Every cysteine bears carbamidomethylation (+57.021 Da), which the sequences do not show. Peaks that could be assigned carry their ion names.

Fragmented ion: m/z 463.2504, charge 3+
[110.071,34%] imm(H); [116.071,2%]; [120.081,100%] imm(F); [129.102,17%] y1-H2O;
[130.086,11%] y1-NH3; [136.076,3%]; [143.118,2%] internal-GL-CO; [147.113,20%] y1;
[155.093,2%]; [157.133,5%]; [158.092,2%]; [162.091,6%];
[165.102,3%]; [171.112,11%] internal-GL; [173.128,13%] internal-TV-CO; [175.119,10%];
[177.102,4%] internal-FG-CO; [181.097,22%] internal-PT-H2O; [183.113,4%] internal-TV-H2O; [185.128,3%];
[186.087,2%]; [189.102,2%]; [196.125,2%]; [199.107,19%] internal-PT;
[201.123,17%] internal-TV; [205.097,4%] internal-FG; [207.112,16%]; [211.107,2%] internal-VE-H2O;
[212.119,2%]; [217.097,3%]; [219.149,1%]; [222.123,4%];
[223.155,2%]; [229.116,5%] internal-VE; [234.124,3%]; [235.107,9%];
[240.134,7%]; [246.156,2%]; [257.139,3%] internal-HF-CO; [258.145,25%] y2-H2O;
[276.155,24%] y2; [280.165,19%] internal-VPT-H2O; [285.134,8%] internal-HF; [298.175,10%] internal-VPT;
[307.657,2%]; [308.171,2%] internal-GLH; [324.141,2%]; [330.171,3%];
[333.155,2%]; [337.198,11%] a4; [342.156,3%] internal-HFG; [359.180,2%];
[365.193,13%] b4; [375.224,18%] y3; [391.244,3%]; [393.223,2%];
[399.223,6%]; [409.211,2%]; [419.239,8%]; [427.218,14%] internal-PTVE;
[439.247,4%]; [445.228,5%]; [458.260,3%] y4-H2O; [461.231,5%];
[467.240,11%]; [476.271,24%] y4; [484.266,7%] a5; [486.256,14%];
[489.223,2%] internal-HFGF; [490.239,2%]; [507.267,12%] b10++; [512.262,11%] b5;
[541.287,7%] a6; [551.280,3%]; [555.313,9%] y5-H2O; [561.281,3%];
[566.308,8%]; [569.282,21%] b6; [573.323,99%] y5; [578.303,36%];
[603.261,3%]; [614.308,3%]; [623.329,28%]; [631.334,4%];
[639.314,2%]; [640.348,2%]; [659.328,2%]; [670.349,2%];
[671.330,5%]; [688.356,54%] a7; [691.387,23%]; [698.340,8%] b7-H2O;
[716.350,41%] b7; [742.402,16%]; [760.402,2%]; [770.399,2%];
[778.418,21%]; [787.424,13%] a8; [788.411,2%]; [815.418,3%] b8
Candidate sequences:
#1 GGLHFGFVPTVEK, 50%
#2 GGIHFGFVPTVEK, 50%
Precursor neutral mass: 1386.729 Da

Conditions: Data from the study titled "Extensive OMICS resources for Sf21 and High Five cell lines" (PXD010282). Species in the dataset: Spodoptera frugiperda and Trichoplusia ni. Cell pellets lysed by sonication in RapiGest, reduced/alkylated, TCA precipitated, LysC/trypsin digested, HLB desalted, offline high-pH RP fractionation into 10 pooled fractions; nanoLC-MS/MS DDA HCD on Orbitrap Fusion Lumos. Experimental condition: strain: Sf21; material: cells; extract: tryptic peptides, high pH reversed-phase prefractionated; method: MaxQuant Andromeda peak list, HCD FTMS. The peptides come from proteins digested with trypsin. Processing: isotope clusters collapsed and converted to charge 1; other peaks left as measured.